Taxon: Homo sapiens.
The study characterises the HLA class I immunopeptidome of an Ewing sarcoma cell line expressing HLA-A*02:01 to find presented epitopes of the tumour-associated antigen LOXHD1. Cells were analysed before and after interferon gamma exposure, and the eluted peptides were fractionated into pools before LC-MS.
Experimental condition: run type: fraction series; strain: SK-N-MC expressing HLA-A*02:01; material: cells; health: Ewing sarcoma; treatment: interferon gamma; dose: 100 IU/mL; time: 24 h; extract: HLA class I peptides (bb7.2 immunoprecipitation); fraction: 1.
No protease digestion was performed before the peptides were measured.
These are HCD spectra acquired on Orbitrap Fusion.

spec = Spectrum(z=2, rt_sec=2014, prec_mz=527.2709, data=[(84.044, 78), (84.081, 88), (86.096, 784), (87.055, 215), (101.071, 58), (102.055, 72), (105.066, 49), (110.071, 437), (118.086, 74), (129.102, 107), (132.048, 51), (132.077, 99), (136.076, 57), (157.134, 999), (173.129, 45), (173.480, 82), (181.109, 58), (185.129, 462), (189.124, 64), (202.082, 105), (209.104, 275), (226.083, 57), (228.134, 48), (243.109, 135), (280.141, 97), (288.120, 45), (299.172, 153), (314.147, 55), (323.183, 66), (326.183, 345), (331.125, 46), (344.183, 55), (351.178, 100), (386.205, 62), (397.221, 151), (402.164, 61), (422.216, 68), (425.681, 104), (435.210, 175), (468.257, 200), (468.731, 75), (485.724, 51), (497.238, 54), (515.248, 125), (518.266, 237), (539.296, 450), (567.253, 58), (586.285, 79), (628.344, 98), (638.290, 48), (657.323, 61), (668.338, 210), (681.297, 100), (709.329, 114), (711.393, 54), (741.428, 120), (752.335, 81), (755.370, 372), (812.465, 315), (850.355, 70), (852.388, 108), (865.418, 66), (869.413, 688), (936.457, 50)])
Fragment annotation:
mz,ion
84.044,immonium E-H2O
86.096,immonium L/I
87.055,immonium N
102.055,immonium E
110.071,immonium H
118.086,y1
157.134,a2
181.109,internal AH-CO
185.129,b2
189.124,y2
202.082,internal NS
209.104,internal AH
228.134,internal LN
280.141,internal AAH
288.120,internal SEA
299.172,b3
326.183,y3
331.125,internal NSE
351.178,internal AAAH
386.205,b4
397.221,y4
402.164,internal NSEA
435.210,y9(2+)
468.257,y5
468.731,b10(2+)
497.238,b5-H2O
515.248,b5
518.266,precursor-H2O(2+)
539.296,y6
586.285,b6
657.323,b7
668.338,y7
755.370,y8
852.388,y9-NH3
865.418,b9
869.413,y9
936.457,b10
Proposed sequence: ALNSEAAAHAV (confidence 0.99)
Mods: none
Theoretical neutral mass: 1052.5251 Da
Precursor error: +2.1 ppm
Share of listed intensity explained: 77%
Cleavages seen: 9 of 10
Protein match: Nuclear respiratory factor 1 (NRF1, Q16656)
Location: 405-415
Probable co-eluting peptide: NQAIRQPEV (2+, m/z 527.79): b2 243.109, b3 314.147, y3 344.183, y5 628.344, b6 711.393, y6 741.428, y7 812.465